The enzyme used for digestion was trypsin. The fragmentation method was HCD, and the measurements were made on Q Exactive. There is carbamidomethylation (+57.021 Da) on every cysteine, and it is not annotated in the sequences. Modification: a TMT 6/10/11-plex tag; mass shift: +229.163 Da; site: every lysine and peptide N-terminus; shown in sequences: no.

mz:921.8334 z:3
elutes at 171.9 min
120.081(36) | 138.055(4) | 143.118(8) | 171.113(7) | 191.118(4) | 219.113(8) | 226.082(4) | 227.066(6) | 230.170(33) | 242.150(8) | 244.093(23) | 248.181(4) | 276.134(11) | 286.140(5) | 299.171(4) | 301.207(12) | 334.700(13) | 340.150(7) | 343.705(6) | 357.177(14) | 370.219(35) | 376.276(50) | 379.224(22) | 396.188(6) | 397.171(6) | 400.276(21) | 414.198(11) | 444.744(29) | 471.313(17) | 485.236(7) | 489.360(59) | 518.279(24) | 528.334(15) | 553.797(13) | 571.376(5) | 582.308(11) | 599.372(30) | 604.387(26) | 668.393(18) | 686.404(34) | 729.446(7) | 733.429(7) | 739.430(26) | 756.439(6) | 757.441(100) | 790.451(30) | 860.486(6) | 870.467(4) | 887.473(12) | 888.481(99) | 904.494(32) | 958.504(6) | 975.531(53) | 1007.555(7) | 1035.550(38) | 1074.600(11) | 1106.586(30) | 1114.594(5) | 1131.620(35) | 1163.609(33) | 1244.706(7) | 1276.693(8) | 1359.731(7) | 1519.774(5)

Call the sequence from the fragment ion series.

Precursor neutral mass is 2762.478 Da (m/z 921.8334, charge state 3+).

y-ion ladder, read starting at the C-terminus, from H2O plus a proton (19.018):
y1 376.276: +357.258 = K(+229.16)
y2 489.360: +113.084 = L/I
y3 604.387: +115.027 = D
y4 733.429: +129.042 = E
y5 790.451: +57.022 = G
y6 904.494: +114.043 = N
y7 975.531: +71.037 = A
y8 1074.600: +99.069 = V
y9 1131.620: +57.020 = G
y10 1244.706: +113.086 = L/I
y11 1359.731: +115.025 = D
From the last y ion up to MH+: 1403.75 = a gap, not read here

From a start of one proton (1.007), the b ions read from the N-terminal end:
b1 301.207: +300.200 = A with the terminal +229.16
b2 400.276: +99.069 = V
b3 471.313: +71.037 = A
b4 528.334: +57.021 = G
b5 599.372: +71.038 = A
b6 686.404: +87.032 = S
b7 757.441: +71.037 = A
b8 888.481: +131.040 = M
b9 1035.550: +147.069 = F
b10 1106.586: +71.036 = A
b11 1163.609: +57.023 = G
b12 1276.693: +113.084 = L/I
b14 1519.774: +243.081 = a gap, perhaps D + Q, or E + N, or G + W

b 1276.693 plus y 1359.731 differs from the neutral mass plus two protons by 128.07 = Q

Matched peptide: AVAGASAMFAGLQDLGVANGEDLK. Calculated mass: 2762.468 Da. Telling L from I takes more than these masses.

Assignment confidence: almost certain
Assigned peaks: 376.28 = y1 | 489.36 = y2 | 604.39 = y3 | 733.43 = y4 | 790.45 = y5 | 904.49 = y6 | 975.53 = y7 | 1074.60 = y8 | 1131.62 = y9 | 1244.71 = y10 | 1359.73 = y11 | 301.21 = b1 | 400.28 = b2 | 471.31 = b3 | 528.33 = b4 | 599.37 = b5 | 686.40 = b6 | 757.44 = b7 | 888.48 = b8 | 1035.55 = b9 | 1106.59 = b10 | 1163.61 = b11 | 1276.69 = b12 | 1519.77 = b14 | 887.47 = y6-NH3 | 958.50 = y7-NH3 | 1114.59 = y9-NH3 | 668.39 = b6-H2O | 739.43 = b7-H2O | 870.47 = b8-H2O | 571.38 = a5 | 729.45 = a7 | 860.49 = a8 | 1007.56 = a9 | 143.12 = int(VA-CO) | 171.11 = int(VA) | 191.12 = int(FA-CO) | 219.11 = int(FA) | 242.15 = int(LQ) | 244.09 = int(QD) | 276.13 = int(FAG) | 286.14 = int(DLG) | 299.17 = int(GLQ) | 357.18 = int(LQD) | 414.20 = int(GLQD) | 120.08 = immonium F | 230.17 = intact tag